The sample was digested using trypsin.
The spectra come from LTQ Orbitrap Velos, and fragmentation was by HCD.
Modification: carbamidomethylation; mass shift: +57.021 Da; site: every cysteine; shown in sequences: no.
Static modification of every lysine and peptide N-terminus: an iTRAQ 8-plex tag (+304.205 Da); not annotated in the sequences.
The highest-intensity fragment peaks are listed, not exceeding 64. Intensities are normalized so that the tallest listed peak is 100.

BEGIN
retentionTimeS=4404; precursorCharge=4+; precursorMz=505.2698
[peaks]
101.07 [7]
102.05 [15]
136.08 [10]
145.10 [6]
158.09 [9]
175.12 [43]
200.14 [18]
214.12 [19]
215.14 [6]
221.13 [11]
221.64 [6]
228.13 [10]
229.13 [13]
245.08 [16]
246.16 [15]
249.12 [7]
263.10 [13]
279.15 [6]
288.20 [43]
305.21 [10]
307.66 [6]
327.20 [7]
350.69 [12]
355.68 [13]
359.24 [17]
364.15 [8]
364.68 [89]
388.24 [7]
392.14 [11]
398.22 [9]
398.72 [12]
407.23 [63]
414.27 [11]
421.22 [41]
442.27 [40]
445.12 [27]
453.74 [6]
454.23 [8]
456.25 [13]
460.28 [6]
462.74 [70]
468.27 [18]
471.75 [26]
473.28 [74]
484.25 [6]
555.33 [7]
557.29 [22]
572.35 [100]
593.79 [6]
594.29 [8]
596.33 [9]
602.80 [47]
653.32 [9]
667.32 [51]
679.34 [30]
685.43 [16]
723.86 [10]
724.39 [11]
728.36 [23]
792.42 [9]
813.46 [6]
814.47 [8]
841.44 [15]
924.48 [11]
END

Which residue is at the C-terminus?
It is arginine (R).

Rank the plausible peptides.
HN(deam)GNITFDEIVNIAR (prob. 0.98)

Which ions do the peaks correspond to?
175.12 y1 +R, 246.16 y2 +A, 359.24 y3 +I, 473.28 y4 +N, 572.35 y5 +V, 685.43 y6 +I, 814.47 y7 +E, 442.27 b1 +H, 221.64 b1^2, 557.29 b2 +N(deam), 279.15 b2^2, 307.66 b3^2 +G, 728.36 b4 +N, 364.68 b4^2, 841.44 b5 +I, 421.22 b5^2, 471.75 b6^2 +T, 602.80 b8^2 +FD, 667.32 b9^2 +E, 723.86 b10^2 +I, 158.09 y1-17, 229.13 y2-17, 456.25 y4-17, 555.33 y5-17, 355.68 b4-18^2, 924.48 b6-18, 462.74 b6-18^2, 593.79 b8-18^2, 594.29 b8-17^2, 414.27 a1, 813.46 a5, 200.14 NI-28 internal, 214.12 VN internal, 215.14 IT internal, 221.13 TF-28 internal, 228.13 NI internal, 245.08 DE internal, 249.12 TF internal, 263.10 FD internal, 327.20 IVN internal, 364.15 TFD internal, 392.14 FDE internal, 102.05 immonium E, 305.21 whole tag